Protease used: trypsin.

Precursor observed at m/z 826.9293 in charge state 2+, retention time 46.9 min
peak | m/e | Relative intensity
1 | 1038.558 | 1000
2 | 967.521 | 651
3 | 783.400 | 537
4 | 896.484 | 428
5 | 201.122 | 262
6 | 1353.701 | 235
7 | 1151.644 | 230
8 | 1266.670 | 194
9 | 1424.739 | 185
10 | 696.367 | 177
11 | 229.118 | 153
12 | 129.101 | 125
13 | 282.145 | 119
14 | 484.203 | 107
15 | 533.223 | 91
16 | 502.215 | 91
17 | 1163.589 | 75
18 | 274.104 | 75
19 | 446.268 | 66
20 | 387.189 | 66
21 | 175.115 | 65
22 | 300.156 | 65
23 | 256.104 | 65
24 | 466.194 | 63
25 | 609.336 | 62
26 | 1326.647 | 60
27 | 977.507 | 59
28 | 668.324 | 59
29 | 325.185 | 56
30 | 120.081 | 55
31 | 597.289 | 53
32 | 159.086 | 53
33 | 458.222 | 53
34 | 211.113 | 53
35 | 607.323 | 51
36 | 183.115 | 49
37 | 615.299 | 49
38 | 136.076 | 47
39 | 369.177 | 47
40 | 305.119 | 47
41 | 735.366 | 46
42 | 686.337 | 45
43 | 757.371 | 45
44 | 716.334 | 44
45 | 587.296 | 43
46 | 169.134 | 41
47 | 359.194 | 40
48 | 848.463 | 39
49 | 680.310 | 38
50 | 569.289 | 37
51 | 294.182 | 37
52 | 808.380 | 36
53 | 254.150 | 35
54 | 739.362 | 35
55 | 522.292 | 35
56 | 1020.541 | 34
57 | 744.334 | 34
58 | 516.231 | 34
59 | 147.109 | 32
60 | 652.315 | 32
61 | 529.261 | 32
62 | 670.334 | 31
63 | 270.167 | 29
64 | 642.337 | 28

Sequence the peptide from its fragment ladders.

A precursor at m/z 826.9293 with charge 2+ means a neutral mass of 1651.844 Da.

y series, reading in from the C-terminus, initial value water plus a proton (19.018):
y(n) 446.268: +427.250 = residues left unassigned
y(n) 609.336: +163.068 = Y
y(n) 696.367: +87.031 = S
y(n) 783.400: +87.033 = S
y(n) 896.484: +113.084 = L/I
y(n) 967.521: +71.037 = A
y(n) 1038.558: +71.037 = A
y(n) 1151.644: +113.086 = L/I
y(n) 1266.670: +115.026 = D
y(n) 1353.701: +87.031 = S
y(n) 1424.739: +71.038 = A
Last y ion to whole peptide (MH+): 228.11 = perhaps D + L/I, or E + V, or M + P (order unknown)

Reading from the N-terminal end, the b series starts at a proton (1.007):
b2 229.118: +228.111 = perhaps D + L/I, or E + V, or M + P (order unknown)
b3 300.156: +71.038 = A
b4 387.189: +87.033 = S
b5 502.215: +115.026 = D
b6 615.299: +113.084 = L/I
b7 686.337: +71.038 = A
b8 757.371: +71.034 = A

Sequence with mass gaps: [228.111 Da]ASDLAALSSY[427.250 Da]. Leu and Ile weigh the same, so both are written L.

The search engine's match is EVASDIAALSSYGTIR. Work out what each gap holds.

- EV: calculated 228.111, observed 228.111
- GTIR: calculated 427.254, observed 427.250
The whole peptide comes to 1651.842 Da, against 1651.844 measured.

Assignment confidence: very high
Identified fragments: immonium Y at 136.076, a2 at 201.122, b2 at 229.118, int. ASD at 274.104, b3-H2O at 282.145, b3 at 300.156, a4 at 359.194, b4-H2O at 369.177, b4 at 387.189, y4 at 446.268, b5-H2O at 484.203, b5 at 502.215, b6-H2O at 597.289, y5 at 609.336, b6 at 615.299, b7-H2O at 668.324, b7 at 686.337, y6 at 696.367, b8-H2O at 739.362, b8 at 757.371, y7 at 783.400, y8 at 896.484, y9 at 967.521, y10-H2O at 1020.541, y10 at 1038.558, y11 at 1151.644, y12 at 1266.670, y13 at 1353.701, y14 at 1424.739